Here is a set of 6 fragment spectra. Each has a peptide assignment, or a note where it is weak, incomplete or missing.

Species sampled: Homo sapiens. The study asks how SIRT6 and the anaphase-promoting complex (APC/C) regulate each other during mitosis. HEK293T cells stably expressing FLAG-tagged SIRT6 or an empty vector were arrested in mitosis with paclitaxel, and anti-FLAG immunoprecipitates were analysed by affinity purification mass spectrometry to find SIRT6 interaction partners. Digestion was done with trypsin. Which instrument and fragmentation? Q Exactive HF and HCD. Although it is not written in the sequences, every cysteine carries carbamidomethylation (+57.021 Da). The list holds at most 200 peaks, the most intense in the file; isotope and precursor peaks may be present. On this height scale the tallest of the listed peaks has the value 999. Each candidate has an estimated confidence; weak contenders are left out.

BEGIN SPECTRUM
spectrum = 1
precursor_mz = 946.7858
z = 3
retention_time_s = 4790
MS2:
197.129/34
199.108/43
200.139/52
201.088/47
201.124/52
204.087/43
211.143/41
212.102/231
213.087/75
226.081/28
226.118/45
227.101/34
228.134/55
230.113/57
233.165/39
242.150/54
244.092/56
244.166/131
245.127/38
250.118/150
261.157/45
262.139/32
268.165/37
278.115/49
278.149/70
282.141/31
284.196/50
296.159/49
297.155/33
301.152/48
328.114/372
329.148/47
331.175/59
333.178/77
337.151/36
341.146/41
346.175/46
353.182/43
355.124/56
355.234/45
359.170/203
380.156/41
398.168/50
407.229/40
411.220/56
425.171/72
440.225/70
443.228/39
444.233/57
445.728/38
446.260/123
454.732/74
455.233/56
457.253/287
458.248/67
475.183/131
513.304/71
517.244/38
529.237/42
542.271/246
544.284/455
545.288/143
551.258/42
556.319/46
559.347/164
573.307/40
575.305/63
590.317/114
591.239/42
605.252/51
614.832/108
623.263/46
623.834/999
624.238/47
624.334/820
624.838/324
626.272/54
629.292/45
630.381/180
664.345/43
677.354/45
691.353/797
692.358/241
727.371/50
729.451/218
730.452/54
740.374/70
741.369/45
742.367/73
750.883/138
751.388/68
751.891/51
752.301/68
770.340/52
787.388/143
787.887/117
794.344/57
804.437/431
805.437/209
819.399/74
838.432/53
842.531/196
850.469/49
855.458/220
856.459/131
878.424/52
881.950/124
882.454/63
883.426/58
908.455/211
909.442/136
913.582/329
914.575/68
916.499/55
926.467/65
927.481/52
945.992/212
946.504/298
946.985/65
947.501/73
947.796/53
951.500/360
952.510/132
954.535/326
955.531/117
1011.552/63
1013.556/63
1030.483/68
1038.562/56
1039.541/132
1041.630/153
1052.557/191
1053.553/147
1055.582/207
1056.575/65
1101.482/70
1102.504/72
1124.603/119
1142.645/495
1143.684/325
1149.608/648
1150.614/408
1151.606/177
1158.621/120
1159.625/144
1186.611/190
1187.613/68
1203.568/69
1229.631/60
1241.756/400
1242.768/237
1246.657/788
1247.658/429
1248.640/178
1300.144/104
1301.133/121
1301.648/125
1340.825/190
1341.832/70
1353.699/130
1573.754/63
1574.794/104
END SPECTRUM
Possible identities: no confident match

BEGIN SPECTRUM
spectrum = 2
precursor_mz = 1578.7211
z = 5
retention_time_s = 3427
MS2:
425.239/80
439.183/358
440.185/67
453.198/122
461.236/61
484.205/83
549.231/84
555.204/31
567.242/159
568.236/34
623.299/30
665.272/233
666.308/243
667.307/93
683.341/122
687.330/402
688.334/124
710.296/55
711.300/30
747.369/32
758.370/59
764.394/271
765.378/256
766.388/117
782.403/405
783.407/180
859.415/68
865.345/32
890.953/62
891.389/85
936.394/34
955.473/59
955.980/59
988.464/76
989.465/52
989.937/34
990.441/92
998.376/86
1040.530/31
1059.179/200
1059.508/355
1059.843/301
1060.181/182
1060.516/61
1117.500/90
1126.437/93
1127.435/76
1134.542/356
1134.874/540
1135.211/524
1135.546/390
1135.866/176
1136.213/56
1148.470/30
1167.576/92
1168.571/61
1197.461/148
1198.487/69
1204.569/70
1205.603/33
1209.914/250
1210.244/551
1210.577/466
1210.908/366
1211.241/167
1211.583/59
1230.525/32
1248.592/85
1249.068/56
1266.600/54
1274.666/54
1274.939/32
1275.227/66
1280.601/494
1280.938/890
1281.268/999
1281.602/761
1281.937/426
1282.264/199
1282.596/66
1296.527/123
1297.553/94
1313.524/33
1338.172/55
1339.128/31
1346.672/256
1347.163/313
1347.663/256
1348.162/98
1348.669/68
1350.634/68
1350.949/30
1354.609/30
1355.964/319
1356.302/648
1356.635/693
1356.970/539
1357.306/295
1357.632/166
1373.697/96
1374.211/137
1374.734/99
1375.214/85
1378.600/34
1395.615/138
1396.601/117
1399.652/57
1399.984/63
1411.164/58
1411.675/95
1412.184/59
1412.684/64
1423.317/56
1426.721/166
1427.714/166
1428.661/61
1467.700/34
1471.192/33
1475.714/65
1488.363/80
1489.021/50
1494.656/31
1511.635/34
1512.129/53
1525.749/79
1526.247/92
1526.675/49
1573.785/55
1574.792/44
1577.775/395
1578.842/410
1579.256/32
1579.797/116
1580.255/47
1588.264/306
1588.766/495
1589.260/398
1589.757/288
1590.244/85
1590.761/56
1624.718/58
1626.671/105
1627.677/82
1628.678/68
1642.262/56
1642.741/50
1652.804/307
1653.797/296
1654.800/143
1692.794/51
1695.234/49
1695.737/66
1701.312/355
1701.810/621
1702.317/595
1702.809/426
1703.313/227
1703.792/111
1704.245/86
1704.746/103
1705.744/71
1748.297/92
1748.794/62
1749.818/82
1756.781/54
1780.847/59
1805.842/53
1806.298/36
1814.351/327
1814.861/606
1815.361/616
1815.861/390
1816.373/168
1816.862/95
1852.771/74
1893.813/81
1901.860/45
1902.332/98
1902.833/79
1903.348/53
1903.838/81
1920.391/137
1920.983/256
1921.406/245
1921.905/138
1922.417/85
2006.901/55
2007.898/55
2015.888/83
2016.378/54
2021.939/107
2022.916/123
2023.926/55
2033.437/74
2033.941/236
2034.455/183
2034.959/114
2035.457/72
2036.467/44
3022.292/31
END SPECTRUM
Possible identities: unknown

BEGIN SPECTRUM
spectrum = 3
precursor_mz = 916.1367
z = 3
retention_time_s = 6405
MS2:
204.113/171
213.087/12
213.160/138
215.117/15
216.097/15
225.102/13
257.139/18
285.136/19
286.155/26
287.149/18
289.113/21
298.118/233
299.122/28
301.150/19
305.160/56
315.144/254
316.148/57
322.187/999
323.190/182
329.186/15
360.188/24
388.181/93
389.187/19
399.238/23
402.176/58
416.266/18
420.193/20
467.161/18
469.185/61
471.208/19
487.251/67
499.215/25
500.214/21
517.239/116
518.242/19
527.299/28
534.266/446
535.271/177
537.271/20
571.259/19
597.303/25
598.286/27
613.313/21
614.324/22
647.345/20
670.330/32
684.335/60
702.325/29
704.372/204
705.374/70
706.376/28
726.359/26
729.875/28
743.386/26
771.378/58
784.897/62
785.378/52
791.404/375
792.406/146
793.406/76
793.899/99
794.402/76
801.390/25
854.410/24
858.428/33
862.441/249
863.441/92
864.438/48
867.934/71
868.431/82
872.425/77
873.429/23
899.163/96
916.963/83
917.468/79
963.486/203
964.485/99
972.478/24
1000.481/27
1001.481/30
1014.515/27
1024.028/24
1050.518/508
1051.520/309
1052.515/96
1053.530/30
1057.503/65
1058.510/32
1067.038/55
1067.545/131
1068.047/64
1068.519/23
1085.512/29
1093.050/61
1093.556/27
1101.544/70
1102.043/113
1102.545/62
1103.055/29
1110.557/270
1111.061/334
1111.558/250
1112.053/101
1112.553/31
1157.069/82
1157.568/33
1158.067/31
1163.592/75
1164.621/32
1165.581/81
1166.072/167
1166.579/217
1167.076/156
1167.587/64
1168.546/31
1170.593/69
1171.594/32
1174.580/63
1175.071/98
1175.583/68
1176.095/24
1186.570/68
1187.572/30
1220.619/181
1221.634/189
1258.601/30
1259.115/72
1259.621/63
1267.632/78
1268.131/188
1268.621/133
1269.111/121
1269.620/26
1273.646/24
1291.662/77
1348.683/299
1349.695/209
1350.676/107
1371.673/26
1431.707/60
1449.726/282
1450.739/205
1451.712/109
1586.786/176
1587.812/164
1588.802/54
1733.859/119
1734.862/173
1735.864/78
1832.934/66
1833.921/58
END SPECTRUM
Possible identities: none found

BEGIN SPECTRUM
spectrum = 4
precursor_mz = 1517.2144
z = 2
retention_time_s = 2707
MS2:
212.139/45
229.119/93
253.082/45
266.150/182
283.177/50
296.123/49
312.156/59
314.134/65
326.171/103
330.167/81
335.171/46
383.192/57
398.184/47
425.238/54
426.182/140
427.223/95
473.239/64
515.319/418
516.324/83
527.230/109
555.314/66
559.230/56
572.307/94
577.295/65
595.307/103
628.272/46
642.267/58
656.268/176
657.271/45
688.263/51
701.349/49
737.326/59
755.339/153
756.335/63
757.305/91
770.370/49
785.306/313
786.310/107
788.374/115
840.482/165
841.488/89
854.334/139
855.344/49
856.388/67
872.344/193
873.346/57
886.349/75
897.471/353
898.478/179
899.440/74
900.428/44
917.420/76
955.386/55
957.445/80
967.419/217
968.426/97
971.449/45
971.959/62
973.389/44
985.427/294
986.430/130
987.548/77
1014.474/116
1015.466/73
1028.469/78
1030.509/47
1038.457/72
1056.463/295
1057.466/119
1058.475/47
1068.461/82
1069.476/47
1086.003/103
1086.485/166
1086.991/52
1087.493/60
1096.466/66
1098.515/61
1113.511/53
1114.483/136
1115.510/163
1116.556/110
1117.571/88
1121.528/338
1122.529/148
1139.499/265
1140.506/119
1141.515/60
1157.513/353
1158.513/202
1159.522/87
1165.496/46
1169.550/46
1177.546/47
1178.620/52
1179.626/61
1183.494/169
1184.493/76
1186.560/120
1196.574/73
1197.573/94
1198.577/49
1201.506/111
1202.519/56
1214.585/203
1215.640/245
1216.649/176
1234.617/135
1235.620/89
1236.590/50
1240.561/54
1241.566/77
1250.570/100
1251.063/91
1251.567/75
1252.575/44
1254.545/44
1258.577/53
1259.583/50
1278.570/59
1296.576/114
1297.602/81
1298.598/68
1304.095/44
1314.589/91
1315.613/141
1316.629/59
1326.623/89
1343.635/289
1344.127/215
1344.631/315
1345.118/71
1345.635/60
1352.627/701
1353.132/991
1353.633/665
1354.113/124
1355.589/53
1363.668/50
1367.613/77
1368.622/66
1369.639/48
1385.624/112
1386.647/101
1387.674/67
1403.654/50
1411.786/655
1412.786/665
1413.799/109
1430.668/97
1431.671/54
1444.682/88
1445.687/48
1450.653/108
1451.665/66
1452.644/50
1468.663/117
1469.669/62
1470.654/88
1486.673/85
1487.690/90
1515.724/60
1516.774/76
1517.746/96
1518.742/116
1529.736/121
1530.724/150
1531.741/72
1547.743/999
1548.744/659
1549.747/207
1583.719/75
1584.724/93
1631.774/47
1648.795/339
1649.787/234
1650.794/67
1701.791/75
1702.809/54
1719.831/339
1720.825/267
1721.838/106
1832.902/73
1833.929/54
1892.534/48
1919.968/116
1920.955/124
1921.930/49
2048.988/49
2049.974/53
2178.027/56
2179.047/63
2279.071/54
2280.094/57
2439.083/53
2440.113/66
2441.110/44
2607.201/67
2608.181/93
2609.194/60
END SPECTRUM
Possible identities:
- IDTPPACTEESIATPSEIKTENDTVESV | 99%
Share of listed intensity explained: 49%
Bond coverage: 17 of 27
Assigned peaks:
y14: 1547.743
y25^2 13C: 1353.132
y25^2: 1352.627
y25^2 13C2: 1353.633
y14 13C: 1548.744
y16: 1719.831
y15: 1648.795
y10: 1121.528
y25-H2O^2 13C2: 1344.631
b9: 985.427
y25-H2O^2: 1343.635
y16 13C: 1720.825
y15 13C: 1649.787
b9-H2O: 967.419
y25-H2O^2 13C: 1344.127
y14 13C2: 1549.747
PPA internal: 266.150
PPACTE internal: 656.268
b11-H2O: 1183.494
b7: 755.339
y14-NH3: 1530.724
y10 13C: 1122.529
PPAC internal: 426.182
b10: 1114.483
y11: 1234.617
b9 13C: 986.430
y14-H2O: 1529.736
b14-H2O: 1468.663
b12-H2O: 1296.576
b13: 1385.624
b11: 1201.506
PPACT internal: 527.230
y16 13C2: 1721.838
b6: 595.307
b23^2: 1250.570
b9-H2O 13C: 968.426
b4: 427.223
b15 13C: 1584.724
b2: 229.119
b12: 1314.589
b23^2 13C: 1251.063
y11 13C: 1235.620
b14: 1486.673
b3: 330.167
b13-H2O: 1367.613
b23-H2O^2: 1241.566
b11-H2O 13C: 1184.493
b15: 1583.719
b23^2 13C2: 1251.567
y17: 1832.902
y24: 2607.201
y15 13C2: 1650.794
b8: 856.388
PSEIK internal: 555.314
b13-H2O 13C: 1368.622
b10-H2O: 1096.466
b6-H2O: 577.295
DTP internal: 314.134
KTEN internal: 473.239
y20 13C: 2179.047
b14-H2O 13C: 1469.669
b3-H2O: 312.156
b7-H2O: 737.326
y21 13C: 2280.094
b11 13C: 1202.519
y20: 2178.027
y21: 2279.071
y22: 2439.083
y19 13C: 2049.974
PACTEE internal: 688.263
y12: 1363.668
y19: 2048.988
DTP-H2O internal: 296.123
y15-NH3: 1631.774
PPACTE internal 13C: 657.271
y24^2: 1304.095

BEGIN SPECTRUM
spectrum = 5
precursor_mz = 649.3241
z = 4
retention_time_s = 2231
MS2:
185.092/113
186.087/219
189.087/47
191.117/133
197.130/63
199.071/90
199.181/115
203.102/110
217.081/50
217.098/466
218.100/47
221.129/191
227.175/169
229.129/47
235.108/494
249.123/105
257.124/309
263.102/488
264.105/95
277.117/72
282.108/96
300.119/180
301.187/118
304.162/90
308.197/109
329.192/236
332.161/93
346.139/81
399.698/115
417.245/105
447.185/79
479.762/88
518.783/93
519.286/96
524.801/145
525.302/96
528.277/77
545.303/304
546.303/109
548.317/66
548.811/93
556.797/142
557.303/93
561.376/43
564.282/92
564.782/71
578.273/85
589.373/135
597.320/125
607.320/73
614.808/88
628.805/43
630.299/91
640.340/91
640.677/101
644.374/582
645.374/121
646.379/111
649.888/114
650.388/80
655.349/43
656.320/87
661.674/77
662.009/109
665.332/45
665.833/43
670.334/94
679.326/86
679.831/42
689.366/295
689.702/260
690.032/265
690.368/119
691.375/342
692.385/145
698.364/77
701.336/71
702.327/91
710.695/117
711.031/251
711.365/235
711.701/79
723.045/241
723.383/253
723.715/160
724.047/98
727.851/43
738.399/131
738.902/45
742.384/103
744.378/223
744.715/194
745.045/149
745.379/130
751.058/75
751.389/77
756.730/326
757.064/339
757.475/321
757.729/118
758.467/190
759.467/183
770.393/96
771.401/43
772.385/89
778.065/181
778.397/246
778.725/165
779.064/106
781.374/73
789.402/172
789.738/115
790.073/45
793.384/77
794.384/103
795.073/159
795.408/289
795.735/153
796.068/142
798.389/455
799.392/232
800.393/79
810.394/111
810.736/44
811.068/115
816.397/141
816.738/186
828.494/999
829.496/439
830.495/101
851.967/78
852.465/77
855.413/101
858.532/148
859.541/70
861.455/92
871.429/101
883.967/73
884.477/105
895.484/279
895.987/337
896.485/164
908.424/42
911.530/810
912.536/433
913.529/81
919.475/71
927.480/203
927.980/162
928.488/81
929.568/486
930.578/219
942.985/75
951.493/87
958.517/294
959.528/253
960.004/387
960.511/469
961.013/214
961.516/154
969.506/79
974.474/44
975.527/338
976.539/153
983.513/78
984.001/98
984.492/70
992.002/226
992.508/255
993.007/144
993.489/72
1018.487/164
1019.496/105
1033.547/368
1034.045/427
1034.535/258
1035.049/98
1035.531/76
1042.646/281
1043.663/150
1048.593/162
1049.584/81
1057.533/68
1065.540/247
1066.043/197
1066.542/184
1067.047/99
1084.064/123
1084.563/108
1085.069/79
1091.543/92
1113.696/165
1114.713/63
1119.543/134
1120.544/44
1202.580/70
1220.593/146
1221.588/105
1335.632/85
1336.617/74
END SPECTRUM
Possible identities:
- FDTTFESARPTQTHM(+15.99)ALVQLER | 99%
Share of listed intensity explained: 45%
Bond coverage: 16 of 21
Assigned peaks:
y7: 828.494
y8-CH4SO: 911.530
y5: 644.374
a2: 235.108
b2: 263.102
y17-CH4SO^2 13C: 960.511
y7 13C: 829.496
y8-CH4SO 13C: 912.536
y18-CH4SO^2 13C: 1034.045
y17-CH4SO^2: 960.004
y18-CH4SO^2: 1033.547
y8: 975.527
y16-CH4SO^2 13C: 895.987
y4: 545.303
y16-CH4SO^2: 895.484
y17^2 13C: 992.508
y18^3 13C: 711.031
y18^2: 1065.540
y20^3 13C: 778.397
y18^3 13C2: 711.365
y17^2: 992.002
y19^3: 744.378
y17-CH4SO^2 13C2: 961.013
y16^2: 927.480
y18^2 13C: 1066.043
y19^3 13C: 744.715
y21^3 13C: 816.738
y18^2 13C2: 1066.542
y20^3: 778.065
y16-CH4SO^2 13C2: 896.485
y9-CH4SO: 1048.593
y16^2 13C: 927.980
y17-CH4SO^2 13C3: 961.516
y8 13C: 976.539
y19^3 13C2: 745.045
y9-CH4SO^2: 524.801
y17^2 13C2: 993.007
y9^2: 556.797
y21^3: 816.397
y13-CH4SO^2: 738.399
y19^3 13C3: 745.379
y5 13C: 645.374
y18^3: 710.695
y4 13C: 546.303
y17^3 13C: 662.009
y3: 417.245
y7 13C2: 830.495
y18^2 13C3: 1067.047
y13^2: 770.393
y9-CH4SO^2 13C: 525.302
b2 13C: 264.105
M(+15.99)AL internal: 332.161
y9^2 13C: 557.303
y2: 304.162
y16^2 13C2: 928.488
b3-H2O: 346.139
b4-H2O: 447.185
y18^3 13C3: 711.701
y15-CH4SO^2: 851.967
y17^3: 661.674
y15-CH4SO^2 13C: 852.465
y4-NH3: 528.277
y10^2: 607.320
y15^2: 883.967
y13-CH4SO^2 13C: 738.902

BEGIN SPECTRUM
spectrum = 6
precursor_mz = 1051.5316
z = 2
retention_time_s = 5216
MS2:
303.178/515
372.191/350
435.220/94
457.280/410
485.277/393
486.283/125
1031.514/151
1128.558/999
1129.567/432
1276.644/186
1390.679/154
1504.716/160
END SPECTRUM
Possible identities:
- (-17.03)-QFLILNDFPSVNEAIDQR | 90%
Share of listed intensity explained: 93%
Bond coverage: 7 of 17
Assigned peaks:
y10: 1128.558
y2: 303.178
y10 13C: 1129.567
a4: 457.280
b4: 485.277
b3: 372.191
y13: 1504.716
y12: 1390.679
y9: 1031.514
b4 13C: 486.283